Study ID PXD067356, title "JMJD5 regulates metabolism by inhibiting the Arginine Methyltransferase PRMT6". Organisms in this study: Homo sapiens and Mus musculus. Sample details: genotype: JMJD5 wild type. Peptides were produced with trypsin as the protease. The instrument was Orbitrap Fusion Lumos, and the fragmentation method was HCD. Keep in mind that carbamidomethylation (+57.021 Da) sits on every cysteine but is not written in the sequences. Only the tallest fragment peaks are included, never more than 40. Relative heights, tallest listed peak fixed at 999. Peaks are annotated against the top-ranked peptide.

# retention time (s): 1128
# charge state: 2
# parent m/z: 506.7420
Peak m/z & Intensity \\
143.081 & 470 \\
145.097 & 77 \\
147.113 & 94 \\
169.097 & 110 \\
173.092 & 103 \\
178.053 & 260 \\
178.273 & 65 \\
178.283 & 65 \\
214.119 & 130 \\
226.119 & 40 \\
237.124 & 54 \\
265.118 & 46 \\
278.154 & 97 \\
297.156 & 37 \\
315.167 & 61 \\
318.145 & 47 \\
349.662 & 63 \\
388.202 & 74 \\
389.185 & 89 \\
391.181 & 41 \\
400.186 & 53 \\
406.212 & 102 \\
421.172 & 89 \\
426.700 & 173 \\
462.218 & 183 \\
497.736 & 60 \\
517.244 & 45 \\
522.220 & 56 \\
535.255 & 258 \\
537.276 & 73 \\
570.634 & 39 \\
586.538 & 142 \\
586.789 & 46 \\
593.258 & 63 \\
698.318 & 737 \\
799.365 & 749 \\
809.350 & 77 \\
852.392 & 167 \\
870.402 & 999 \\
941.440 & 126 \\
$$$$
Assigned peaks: [(147.11, "y1 +K"), (278.15, "y2 +M"), (406.21, "y3 +Q"), (535.26, "y4 +E"), (698.32, "y5 +Y"), (349.66, "y5^2+"), (799.37, "y6 +T"), (400.19, "y6^2+"), (870.40, "y7 +A"), (941.44, "y8 +A"), (143.08, "b2 +AA"), (214.12, "b3 +A"), (315.17, "b4 +T"), (388.20, "y3-H2O"), (389.19, "y3-NH3"), (517.24, "y4-H2O"), (391.18, "y6-H2O^2+"), (852.39, "y7-H2O"), (426.70, "y7-H2O^2+"), (462.22, "y8-H2O^2+"), (297.16, "b4-H2O"), (497.74, "prec-H2O^2+"), (145.10, "int(AT-CO)"), (173.09, "int(AT)"), (237.12, "int(TY-CO)"), (265.12, "int(TY)"), (421.17, "int(YEQ)"), (522.22, "int(TYEQ)")]
Possible identities:
- AAATYEQMK (0.99)
Modified residues: none; Elemental formula: C43H69N11O15S; Theoretical neutral mass: 1011.4695 Da; Precursor error: -0.1 ppm; Intensity explained: 84%; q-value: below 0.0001; Neutral mass: 1011.469 Da; Order not shown by the fragments: none